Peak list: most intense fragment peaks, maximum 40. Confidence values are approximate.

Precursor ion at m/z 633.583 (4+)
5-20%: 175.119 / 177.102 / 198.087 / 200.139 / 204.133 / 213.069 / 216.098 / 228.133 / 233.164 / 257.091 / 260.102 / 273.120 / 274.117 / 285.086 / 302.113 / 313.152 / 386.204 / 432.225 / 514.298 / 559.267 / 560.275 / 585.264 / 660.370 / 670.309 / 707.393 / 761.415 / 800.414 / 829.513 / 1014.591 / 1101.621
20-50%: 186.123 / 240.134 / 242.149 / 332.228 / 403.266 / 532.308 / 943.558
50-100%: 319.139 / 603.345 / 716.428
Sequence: NGFIQSLKDDPSQSANLLAEAK[+57.0215]K - low, 50%; NGFIQSLKDDPSQSANLLAEAKK[+57.0215] - very low, 25%; anything else - very low, 25%
The fragments leave the site open.
Neutral mass: 2530.303 Da
Marked peaks for the first candidate: 198.087 = internal QS-H2O, 200.139 = internal NL-CO, 216.098 = internal QS, 228.133 = internal NL, 242.149 = internal IQ, 273.120 = internal SAN, 302.113 = b3-NH3, 313.152 = internal PSQ, 319.139 = b3, 332.228 = y2, 386.204 = internal EAK[+57.0215], 403.266 = y3, 432.225 = b4, 514.298 = y4-H2O, 532.308 = y4, 585.264 = internal PSQSAN, 603.345 = y5, 707.393 = y13^2, 716.428 = y6, 829.513 = y7, 943.558 = y8, 1014.591 = y9, 1101.621 = y10

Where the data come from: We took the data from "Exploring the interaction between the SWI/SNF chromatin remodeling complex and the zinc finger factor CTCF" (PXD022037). Source organism: Homo sapiens. Conditions of this sample: strain: WiT49; material: cell lysate immunoprecipitate; genotype: CTCF overexpression; treatment: anti-CTCF immunoprecipitation; lysate pretreatment: none. Digestion of the proteins employed trypsin. MS/MS on Q Exactive HF, fragmentation by HCD.